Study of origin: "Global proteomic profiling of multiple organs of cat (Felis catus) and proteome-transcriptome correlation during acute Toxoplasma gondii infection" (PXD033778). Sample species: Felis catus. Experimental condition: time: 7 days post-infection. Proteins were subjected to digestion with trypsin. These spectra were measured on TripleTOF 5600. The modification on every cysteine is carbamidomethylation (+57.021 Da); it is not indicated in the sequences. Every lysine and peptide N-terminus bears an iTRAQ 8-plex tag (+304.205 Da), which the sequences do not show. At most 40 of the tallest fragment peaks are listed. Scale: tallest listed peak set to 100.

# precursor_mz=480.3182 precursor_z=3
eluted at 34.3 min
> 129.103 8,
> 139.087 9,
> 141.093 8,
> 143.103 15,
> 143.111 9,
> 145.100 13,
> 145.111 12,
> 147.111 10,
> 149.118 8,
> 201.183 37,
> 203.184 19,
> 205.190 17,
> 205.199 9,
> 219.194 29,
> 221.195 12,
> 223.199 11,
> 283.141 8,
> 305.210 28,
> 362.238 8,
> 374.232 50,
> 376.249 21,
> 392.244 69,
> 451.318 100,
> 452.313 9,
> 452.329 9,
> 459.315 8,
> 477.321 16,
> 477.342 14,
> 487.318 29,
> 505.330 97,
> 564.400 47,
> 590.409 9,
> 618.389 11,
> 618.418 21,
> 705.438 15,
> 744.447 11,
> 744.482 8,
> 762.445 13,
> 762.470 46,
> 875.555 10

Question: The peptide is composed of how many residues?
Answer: Peptide length = 8 residues.

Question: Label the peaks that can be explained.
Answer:
y1 451.318
b2 505.330
b1 392.244
y2 564.400
b5 762.470
b2-H2O 487.318
tag ion 305.210
b3 618.418
b4 705.438
a2 477.342
b5-H2O 744.447
b6 875.555
a3 590.409

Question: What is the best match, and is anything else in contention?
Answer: SLLSGLLK (98%)

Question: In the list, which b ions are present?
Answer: b1, b2, b3, b4, b5 and b6.